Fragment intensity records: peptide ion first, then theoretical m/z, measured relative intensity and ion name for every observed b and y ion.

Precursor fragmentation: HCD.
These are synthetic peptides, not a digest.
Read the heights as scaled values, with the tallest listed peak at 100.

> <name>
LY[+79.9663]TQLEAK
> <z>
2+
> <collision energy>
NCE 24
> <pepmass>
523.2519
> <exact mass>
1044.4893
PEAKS
147.11 ... 14% [y1]
218.15 ... 40% [y2]
347.19 ... 15% [y3]
357.12 ... 69% [b2]
458.17 ... 11% [b3]
460.28 ... 14% [y4]
586.23 ... 14% [b4]
588.34 ... 12% [y5]
689.38 ... 100% [y6]
699.31 ... 13% [b5]
828.35 ... 13% [b6]
899.39 ... 3% [b7]
932.41 ... 52% [y7]
END

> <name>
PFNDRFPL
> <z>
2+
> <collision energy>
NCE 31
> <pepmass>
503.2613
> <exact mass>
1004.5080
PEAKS
132.10 ... 7% [y1]
229.15 ... 21% [y2]
245.13 ... 13% [b2]
315.65 ... 5% [b5++]
359.17 ... 3% [b3]
376.22 ... 2% [y3]
389.19 ... 6% [b6++]
437.71 ... 2% [b7++]
474.20 ... 2% [b4]
532.32 ... 13% [y4]
630.30 ... 10% [b5]
647.35 ... 12% [y5]
761.39 ... 100% [y6]
777.37 ... 13% [b6]
908.46 ... 100% [y7]
END

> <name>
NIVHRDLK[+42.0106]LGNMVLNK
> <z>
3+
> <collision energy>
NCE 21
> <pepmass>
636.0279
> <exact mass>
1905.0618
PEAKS
147.11 ... 3% [y1]
228.13 ... 19% [b2]
261.16 ... 3% [y2]
327.20 ... 4% [b3]
374.24 ... 3% [y3]
464.26 ... 3% [b4]
509.79 ... 27% [b8++]
566.34 ... 19% [b9++]
594.85 ... 5% [b10++]
651.87 ... 4% [b11++]
717.39 ... 8% [b12++]
718.39 ... 3% [y6]
721.91 ... 16% [y12++]
766.92 ... 16% [b13++]
775.41 ... 17% [y7]
790.44 ... 41% [y13++]
823.46 ... 15% [b14++]
839.97 ... 100% [y14++]
880.49 ... 3% [b15++]
888.50 ... 13% [y8]
END

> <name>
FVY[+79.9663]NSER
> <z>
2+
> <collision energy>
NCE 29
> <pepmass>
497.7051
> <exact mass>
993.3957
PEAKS
175.12 ... 6% [y1]
247.14 ... 13% [b2]
304.16 ... 2% [y2]
391.19 ... 4% [y3]
424.17 ... 17% [y6++]
490.17 ... 4% [b3]
505.24 ... 13% [y4]
748.27 ... 100% [y5]
847.33 ... 25% [y6]
END

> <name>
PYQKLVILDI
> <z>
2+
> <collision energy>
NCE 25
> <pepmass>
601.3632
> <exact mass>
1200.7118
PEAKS
132.10 ... 13% [y1]
247.13 ... 55% [y2]
261.12 ... 19% [b2]
360.21 ... 19% [y3]
389.18 ... 11% [b3]
421.76 ... 23% [b7++]
473.30 ... 11% [y4]
478.30 ... 23% [b8++]
517.28 ... 6% [b4]
535.82 ... 100% [b9++]
630.36 ... 9% [b5]
729.43 ... 28% [b6]
813.54 ... 6% [y7]
842.51 ... 40% [b7]
941.60 ... 15% [y8]
955.60 ... 26% [b8]
1070.62 ... 13% [b9]
1104.67 ... 6% [y9]
END

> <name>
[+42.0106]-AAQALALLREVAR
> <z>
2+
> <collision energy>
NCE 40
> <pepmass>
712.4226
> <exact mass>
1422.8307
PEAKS
175.12 ... 96% [y1]
185.09 ... 52% [b2]
246.16 ... 11% [y2]
313.15 ... 83% [b3]
345.22 ... 30% [y3]
372.23 ... 3% [y6++]
384.19 ... 100% [b4]
428.77 ... 4% [y7++]
464.29 ... 8% [y8++]
474.27 ... 17% [y4]
497.27 ... 24% [b5]
520.83 ... 8% [y9++]
556.35 ... 15% [y10++]
568.31 ... 18% [b6]
620.38 ... 8% [y11++]
630.37 ... 3% [y5]
655.90 ... 9% [y12++]
681.39 ... 4% [b7]
743.45 ... 3% [y6]
856.54 ... 4% [y7]
927.57 ... 7% [y8]
950.58 ... 4% [b9]
1040.66 ... 5% [y9]
1079.62 ... 8% [b10]
1111.69 ... 4% [y10]
1178.69 ... 5% [b11]
1239.75 ... 1% [y11]
1249.73 ... 11% [b12]
END

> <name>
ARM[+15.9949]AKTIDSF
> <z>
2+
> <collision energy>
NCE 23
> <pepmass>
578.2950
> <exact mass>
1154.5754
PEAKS
166.09 ... 11% [y1]
228.15 ... 4% [b2]
253.12 ... 14% [y2]
368.15 ... 11% [y3]
375.18 ... 3% [b3]
394.73 ... 15% [b7++]
446.22 ... 4% [b4]
452.24 ... 100% [b8++]
481.23 ... 7% [y4]
495.76 ... 53% [b9++]
574.31 ... 23% [b5]
582.28 ... 8% [y5]
675.36 ... 9% [b6]
710.37 ... 3% [y6]
788.44 ... 19% [b7]
903.47 ... 11% [b8]
END

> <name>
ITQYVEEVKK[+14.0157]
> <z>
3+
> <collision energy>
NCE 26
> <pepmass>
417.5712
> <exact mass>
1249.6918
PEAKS
161.13 ... 17% [y1]
194.65 ... 5% [y3++]
215.14 ... 34% [b2]
289.22 ... 10% [y2]
323.69 ... 8% [y5++]
373.23 ... 13% [y6++]
388.29 ... 17% [y3]
454.76 ... 44% [y7++]
517.33 ... 22% [y4]
518.79 ... 21% [y8++]
569.31 ... 100% [y9++]
646.38 ... 60% [y5]
745.45 ... 59% [y6]
908.51 ... 97% [y7]
END

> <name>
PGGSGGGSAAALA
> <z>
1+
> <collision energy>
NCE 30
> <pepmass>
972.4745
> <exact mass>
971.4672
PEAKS
155.08 ... 2% [b2]
203.14 ... 2% [y2]
212.10 ... 7% [b3]
299.14 ... 17% [b4]
356.16 ... 11% [b5]
413.18 ... 13% [b6]
470.20 ... 21% [b7]
557.23 ... 31% [b8]
628.27 ... 48% [b9]
674.35 ... 2% [y9]
699.31 ... 80% [b10]
770.34 ... 100% [b11]
818.40 ... 3% [y11]
875.42 ... 2% [y12]
883.43 ... 53% [b12]
END

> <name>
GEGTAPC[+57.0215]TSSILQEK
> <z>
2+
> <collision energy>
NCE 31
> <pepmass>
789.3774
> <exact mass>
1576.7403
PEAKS
147.11 ... 3% [y1]
187.07 ... 10% [b2]
244.09 ... 9% [b3]
276.16 ... 5% [y2]
345.14 ... 6% [b4]
404.21 ... 6% [y3]
416.18 ... 9% [b5]
517.30 ... 13% [y4]
533.27 ... 1% [y9++]
581.79 ... 69% [y10++]
617.31 ... 12% [y11++]
630.38 ... 4% [y5]
717.41 ... 5% [y6]
804.45 ... 8% [y7]
905.49 ... 13% [y8]
1065.52 ... 10% [y9]
1162.58 ... 100% [y10]
1233.61 ... 12% [y11]
1391.68 ... 1% [y13]
END

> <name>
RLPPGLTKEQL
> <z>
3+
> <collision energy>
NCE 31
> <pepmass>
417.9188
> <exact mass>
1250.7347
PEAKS
132.10 ... 10% [y1]
270.19 ... 100% [b2]
367.25 ... 10% [b3]
496.80 ... 4% [b9++]
517.30 ... 5% [y4]
521.32 ... 82% [b5]
618.35 ... 15% [y5]
634.40 ... 7% [b6]
735.45 ... 6% [b7]
788.45 ... 4% [y7]
885.50 ... 4% [y8]
END

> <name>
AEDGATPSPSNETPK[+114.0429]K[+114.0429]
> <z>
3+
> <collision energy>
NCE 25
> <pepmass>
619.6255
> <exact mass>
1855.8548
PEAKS
201.09 ... 38% [b2]
261.16 ... 18% [y1]
300.68 ... 7% [y3++]
316.11 ... 11% [b3]
351.20 ... 5% [y4++]
373.14 ... 5% [b4]
444.17 ... 17% [b5]
472.74 ... 3% [y6++]
503.29 ... 5% [y2]
545.22 ... 29% [b6]
564.79 ... 34% [y8++]
600.35 ... 100% [y3]
608.30 ... 7% [y9++]
642.27 ... 1% [b7]
656.83 ... 82% [y10++]
701.39 ... 24% [y4]
707.35 ... 43% [y11++]
729.30 ... 11% [b8]
742.87 ... 3% [y12++]
771.38 ... 9% [y13++]
798.86 ... 1% [b15++]
828.89 ... 37% [y14++]
830.44 ... 6% [y5]
893.42 ... 1% [y15++]
913.39 ... 3% [b10]
944.48 ... 6% [y6]
1027.43 ... 3% [b11]
1031.51 ... 4% [y7]
1128.56 ... 10% [y8]
1156.48 ... 7% [b12]
1215.60 ... 1% [y9]
1257.52 ... 2% [b13]
1312.65 ... 8% [y10]
END

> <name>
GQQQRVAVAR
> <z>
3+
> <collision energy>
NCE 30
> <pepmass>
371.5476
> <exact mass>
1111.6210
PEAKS
175.12 ... 17% [y1]
186.09 ... 16% [b2]
246.16 ... 10% [y2]
336.22 ... 11% [y6++]
345.22 ... 21% [y3]
400.25 ... 25% [y7++]
416.26 ... 22% [y4]
464.28 ... 100% [y8++]
515.33 ... 9% [y5]
598.31 ... 2% [b5]
END